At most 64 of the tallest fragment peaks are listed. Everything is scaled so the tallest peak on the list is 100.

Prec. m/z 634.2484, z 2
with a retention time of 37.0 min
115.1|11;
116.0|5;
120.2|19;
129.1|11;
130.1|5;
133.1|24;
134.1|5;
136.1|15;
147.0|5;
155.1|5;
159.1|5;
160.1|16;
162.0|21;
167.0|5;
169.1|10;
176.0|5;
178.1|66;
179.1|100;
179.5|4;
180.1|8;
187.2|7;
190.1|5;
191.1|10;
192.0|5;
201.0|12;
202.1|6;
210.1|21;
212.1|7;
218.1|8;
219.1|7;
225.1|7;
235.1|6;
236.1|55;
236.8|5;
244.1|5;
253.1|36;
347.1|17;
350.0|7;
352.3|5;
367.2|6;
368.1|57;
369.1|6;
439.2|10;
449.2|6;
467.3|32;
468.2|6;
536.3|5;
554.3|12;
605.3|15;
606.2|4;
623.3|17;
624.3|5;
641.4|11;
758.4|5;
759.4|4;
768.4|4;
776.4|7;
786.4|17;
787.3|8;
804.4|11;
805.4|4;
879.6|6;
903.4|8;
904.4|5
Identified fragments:
136.1	imm(Y)
162.0	y1-NH3+
179.1	y1+
218.1	y2-H2O+
225.1	a2+
235.1	b2-H2O+
236.1	y2+
253.1	b2+
347.1	y3-H2O+
368.1	b3+
369.1	b3+ iso1
439.2	a4+
449.2	b4-H2O+
467.3	b4+
468.2	b4+ iso1
536.3	b5-H2O+
554.3	b5+
623.3	b6-H2O+
624.3	b6-H2O+ iso1
641.4	b6+
776.4	a7+
786.4	b7-H2O+
787.3	b7-H2O+ iso1
804.4	b7+
805.4	b7+ iso1
903.4	b8+
904.4	b8+ iso1
Proposed peptide: DHDVSSYVEGC(+57.02)
Posterior probability: 99%
PTMs: carbamidomethylation on C11
Elemental formula: C51H74N14O22S
Theoretical neutral mass: 1266.4823 Da
Explained intensity: 58%
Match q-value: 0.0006
Observed mass: 1266.482 Da

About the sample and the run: The peptides come from proteins digested with trypsin. Peptide fragmentation: HCD. The fragment scans are low resolution (about ±0.5 m/z).